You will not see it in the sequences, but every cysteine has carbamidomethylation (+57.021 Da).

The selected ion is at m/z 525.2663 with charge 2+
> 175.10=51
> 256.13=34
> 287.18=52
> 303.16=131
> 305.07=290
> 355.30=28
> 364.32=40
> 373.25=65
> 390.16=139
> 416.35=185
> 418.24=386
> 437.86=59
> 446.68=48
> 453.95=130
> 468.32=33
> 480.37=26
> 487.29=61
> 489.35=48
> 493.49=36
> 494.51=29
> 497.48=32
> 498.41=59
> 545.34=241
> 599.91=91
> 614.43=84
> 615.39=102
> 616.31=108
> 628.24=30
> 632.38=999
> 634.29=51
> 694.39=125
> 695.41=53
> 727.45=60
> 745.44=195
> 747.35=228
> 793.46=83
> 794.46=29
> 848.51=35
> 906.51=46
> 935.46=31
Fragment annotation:
ion	m/z
y(1)	175.10
b(2)-H2O	287.18
y(2)	303.16
b(2)	305.07
y(6)(2+)	373.25
a(3)	390.16
y(3)	416.35
b(3)	418.24
y(7)(2+)	446.68
b(4)-H2O	487.29
y(4)	545.34
y(5)-H2O	614.43
y(5)-NH3	615.39
b(5)-H2O	616.31
y(5)	632.38
b(5)	634.29
y(6)-H2O	727.45
y(6)	745.44
b(6)	747.35
Potential peptides:
1. [Formyl]-EFLSELQR (0.90)
Elemental formula: C46H72N12O16; Precursor mass error: -0.8 ppm; Explained intensity: 76%; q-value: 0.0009; Species: Rattus norvegicus; Neutral mass: 1048.518 Da; Order not fixed by the main ion series: none

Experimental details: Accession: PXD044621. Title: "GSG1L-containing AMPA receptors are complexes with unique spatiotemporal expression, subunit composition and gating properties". The sample was obtained from Rattus norvegicus. Experimental condition: material: brain membranes; extract: affinity purified protein complexes, in-gel tryptic digest. The protein sample was treated with trypsin for digestion. The data come from LTQ Orbitrap Elite. MS2 resolution: low (0.5 m/z tolerance).